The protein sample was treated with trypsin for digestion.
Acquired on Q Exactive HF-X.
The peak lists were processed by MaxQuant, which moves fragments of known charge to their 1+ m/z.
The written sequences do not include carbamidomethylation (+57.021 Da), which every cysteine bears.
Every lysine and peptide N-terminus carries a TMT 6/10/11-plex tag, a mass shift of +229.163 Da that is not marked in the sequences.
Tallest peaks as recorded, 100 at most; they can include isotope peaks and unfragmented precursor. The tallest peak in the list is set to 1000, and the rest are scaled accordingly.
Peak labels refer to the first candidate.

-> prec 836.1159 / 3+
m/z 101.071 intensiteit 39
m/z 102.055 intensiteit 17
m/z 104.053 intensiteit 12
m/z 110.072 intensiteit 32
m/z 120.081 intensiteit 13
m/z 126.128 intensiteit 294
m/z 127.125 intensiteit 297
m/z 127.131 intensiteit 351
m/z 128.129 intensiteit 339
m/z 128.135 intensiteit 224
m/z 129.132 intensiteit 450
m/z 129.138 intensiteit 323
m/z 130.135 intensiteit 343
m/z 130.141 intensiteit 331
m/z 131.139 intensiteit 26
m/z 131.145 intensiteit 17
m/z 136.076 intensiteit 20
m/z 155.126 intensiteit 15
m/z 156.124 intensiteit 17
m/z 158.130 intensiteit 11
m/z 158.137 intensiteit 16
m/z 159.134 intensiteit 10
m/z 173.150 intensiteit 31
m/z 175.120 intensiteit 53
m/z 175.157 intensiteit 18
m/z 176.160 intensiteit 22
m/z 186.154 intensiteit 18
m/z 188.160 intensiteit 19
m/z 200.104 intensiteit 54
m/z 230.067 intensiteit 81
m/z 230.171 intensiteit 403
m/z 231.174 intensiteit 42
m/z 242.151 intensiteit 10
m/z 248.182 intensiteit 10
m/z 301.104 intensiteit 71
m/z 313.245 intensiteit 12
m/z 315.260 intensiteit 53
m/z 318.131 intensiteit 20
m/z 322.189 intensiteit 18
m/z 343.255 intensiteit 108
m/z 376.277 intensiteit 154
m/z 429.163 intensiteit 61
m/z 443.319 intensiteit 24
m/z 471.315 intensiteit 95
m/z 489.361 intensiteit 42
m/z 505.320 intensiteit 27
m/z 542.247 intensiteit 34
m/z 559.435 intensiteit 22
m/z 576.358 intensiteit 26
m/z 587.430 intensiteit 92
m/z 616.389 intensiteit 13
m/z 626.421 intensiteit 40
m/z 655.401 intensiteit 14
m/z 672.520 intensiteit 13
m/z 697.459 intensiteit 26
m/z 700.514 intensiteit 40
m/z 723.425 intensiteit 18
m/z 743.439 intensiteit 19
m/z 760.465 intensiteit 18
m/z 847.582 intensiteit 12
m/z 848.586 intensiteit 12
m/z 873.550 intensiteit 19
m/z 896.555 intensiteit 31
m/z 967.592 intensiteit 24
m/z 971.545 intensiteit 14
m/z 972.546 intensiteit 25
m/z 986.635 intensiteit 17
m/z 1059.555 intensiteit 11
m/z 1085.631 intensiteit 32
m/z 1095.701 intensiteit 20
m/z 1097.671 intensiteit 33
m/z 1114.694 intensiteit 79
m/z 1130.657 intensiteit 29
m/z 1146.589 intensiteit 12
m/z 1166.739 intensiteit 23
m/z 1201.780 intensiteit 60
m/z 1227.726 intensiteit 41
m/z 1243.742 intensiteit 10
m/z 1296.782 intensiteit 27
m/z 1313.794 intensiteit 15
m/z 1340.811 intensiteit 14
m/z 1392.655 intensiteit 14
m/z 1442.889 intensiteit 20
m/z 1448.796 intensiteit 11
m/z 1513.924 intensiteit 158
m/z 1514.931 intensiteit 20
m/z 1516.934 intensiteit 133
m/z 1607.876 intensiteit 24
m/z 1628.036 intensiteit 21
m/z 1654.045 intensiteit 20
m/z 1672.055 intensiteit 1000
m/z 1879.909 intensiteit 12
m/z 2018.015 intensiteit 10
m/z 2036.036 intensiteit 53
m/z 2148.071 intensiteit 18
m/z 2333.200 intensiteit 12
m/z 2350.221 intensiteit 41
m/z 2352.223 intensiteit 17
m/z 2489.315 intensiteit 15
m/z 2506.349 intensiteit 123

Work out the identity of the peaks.
175.12: y1 +R | 760.47: y4 +NKN | 873.55: y5 +L | 986.64: y6 +L | 1114.69: y7 +Q | 2036.04: y16 | 343.26: b1 +L | 471.32: b2 +Q | 655.40: b4 +PS | 1059.56: b8 | 1146.59: b9 +S | 1392.66: b11 +MD | 743.44: y4-NH3 | 1097.67: y7-NH3 | 2018.02: y16-H2O | 315.26: a1 | 443.32: a2 | 2506.35: prec | 101.07: imm Q | 102.06: imm E | 104.05: imm M | 230.17: intact tag | 126.13: reporter | 127.13: reporter | 127.13: reporter | 128.13: reporter | 128.14: reporter | 129.13: reporter | 129.14: reporter | 130.14: reporter | 130.14: reporter | 131.14: reporter | 131.15: reporter | 231.17: intact tag isotope

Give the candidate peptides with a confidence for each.
LQPSSTSESMDQLLNKNR - 0.99

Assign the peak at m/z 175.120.
m/z 175.120 is assigned as y1, that is, the last residue (R), charge 1+.

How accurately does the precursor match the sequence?
The calculated m/z is 836.1160, so the error is -0.2 ppm.